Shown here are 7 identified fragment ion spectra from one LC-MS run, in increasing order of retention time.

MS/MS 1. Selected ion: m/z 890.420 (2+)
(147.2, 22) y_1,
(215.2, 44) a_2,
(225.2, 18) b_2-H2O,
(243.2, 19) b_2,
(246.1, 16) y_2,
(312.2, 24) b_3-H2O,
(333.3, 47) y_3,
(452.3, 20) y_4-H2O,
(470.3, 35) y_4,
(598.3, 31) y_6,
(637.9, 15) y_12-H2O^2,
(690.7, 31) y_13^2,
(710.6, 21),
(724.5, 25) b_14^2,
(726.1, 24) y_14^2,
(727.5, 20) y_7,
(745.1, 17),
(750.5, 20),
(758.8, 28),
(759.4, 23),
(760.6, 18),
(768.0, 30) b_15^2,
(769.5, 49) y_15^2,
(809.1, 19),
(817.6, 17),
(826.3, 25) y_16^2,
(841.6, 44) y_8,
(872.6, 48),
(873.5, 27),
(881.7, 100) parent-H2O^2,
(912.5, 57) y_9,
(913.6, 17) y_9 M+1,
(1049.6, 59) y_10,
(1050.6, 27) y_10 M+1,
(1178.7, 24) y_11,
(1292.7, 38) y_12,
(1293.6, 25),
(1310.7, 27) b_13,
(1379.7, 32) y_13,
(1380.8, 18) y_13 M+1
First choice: ELSASNEHANEGAHSVK, secure, 99%

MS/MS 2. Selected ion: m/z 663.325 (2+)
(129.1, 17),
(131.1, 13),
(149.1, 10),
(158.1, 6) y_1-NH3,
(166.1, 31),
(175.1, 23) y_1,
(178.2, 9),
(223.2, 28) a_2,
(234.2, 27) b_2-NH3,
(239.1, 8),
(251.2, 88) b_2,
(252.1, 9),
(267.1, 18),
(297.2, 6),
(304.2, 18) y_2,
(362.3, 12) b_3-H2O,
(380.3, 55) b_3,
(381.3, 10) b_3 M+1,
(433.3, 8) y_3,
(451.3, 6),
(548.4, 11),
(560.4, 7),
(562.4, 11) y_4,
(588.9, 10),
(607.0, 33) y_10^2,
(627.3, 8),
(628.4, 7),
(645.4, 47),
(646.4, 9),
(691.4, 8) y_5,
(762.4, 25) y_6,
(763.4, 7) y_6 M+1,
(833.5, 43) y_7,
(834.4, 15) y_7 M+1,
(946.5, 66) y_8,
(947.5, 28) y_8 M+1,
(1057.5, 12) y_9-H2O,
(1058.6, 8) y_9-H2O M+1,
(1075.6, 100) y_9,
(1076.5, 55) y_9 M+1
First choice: LHELAAEEEER, secure, 99%

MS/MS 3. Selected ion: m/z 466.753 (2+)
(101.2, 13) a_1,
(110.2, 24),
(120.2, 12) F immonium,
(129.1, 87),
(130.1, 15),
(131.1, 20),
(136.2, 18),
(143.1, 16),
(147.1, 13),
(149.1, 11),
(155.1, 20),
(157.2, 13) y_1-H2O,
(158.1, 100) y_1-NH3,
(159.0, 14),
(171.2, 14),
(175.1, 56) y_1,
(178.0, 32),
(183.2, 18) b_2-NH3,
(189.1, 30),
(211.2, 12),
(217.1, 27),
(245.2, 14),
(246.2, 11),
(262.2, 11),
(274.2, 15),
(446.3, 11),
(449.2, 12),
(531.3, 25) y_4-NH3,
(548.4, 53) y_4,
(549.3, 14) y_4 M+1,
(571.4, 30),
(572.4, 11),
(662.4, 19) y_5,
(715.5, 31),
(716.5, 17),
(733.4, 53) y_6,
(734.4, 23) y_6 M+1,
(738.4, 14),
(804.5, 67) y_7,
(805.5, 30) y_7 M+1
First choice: KAANPFER, secure, 99%

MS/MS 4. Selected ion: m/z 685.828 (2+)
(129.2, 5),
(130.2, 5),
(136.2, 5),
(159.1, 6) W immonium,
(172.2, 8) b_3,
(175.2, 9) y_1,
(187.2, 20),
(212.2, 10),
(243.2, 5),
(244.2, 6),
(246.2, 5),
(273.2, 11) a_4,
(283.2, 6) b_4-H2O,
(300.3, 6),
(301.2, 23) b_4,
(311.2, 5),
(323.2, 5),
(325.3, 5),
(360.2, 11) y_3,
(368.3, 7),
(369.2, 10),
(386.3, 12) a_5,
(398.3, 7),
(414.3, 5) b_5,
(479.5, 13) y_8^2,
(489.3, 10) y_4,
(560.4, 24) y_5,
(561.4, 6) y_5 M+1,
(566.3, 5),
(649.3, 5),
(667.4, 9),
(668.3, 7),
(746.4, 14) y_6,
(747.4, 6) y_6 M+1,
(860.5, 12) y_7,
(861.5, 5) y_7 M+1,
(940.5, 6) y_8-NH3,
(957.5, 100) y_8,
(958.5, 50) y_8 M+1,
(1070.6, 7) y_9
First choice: GGGELPNWAEQGR, secure, 99%

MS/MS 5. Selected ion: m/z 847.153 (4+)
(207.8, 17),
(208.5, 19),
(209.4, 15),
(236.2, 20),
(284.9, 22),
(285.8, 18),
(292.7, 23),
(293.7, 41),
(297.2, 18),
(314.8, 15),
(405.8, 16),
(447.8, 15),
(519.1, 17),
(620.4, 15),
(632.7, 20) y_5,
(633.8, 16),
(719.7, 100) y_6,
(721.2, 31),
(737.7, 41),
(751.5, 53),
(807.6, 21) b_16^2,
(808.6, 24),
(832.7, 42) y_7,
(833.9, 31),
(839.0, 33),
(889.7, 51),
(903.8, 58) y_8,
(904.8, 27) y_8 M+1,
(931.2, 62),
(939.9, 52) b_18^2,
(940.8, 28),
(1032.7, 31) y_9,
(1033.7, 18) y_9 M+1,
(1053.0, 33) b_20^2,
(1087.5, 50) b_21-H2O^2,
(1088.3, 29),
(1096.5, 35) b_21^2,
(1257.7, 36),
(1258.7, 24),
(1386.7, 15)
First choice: SFGIAGGKPFDGDNHIYTPESYEALSNAYHK, probable, 90%

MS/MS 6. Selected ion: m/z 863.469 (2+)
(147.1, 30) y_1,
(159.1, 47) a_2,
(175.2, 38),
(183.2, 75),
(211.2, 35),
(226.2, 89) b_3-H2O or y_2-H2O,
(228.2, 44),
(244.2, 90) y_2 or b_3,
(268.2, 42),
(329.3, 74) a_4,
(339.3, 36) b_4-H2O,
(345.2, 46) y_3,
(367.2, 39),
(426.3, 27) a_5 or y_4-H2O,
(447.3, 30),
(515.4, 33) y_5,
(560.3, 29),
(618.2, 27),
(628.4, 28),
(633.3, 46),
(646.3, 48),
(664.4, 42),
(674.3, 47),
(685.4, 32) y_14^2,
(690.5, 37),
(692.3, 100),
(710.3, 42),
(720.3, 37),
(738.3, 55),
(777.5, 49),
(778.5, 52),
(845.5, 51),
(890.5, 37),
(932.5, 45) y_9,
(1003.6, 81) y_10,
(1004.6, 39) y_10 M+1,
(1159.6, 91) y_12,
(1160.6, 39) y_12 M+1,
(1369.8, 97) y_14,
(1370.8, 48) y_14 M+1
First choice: VSGLPIGVAAAC[Carbamidomethyl]DAVTPK, probable, 90%

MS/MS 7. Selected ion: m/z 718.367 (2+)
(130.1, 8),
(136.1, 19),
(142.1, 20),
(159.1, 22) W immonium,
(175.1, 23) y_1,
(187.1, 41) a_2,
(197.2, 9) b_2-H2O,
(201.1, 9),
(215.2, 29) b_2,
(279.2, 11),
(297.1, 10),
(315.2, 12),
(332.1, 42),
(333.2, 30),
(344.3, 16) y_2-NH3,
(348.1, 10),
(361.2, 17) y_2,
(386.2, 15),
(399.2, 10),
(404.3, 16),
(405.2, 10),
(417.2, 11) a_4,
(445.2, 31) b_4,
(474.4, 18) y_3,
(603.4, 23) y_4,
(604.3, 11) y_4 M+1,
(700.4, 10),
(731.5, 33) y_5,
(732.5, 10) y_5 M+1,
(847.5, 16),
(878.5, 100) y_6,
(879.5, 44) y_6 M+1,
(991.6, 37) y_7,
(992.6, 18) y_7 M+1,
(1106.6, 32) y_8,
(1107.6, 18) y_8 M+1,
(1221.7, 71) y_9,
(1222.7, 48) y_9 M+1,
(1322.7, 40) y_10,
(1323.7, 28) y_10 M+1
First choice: ITDDIFQELWR, secure, 99%

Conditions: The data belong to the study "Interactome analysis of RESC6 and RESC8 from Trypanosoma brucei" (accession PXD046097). The sample comes from Trypanosoma brucei. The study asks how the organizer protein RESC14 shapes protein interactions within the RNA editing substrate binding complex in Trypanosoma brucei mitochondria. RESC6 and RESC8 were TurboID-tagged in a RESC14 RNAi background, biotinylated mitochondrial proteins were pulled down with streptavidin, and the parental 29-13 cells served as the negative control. Sample details: strain: procyclic form 29-13; material: mitochondrial extract; extract: streptavidin pulldown of biotinylated proteins; genotype: RESC6-TurboID, RESC14 RNAi. Proteins were subjected to digestion with trypsin. These are HCD spectra acquired on Orbitrap Fusion Lumos. Expect fragment mass errors of up to 0.5 m/z.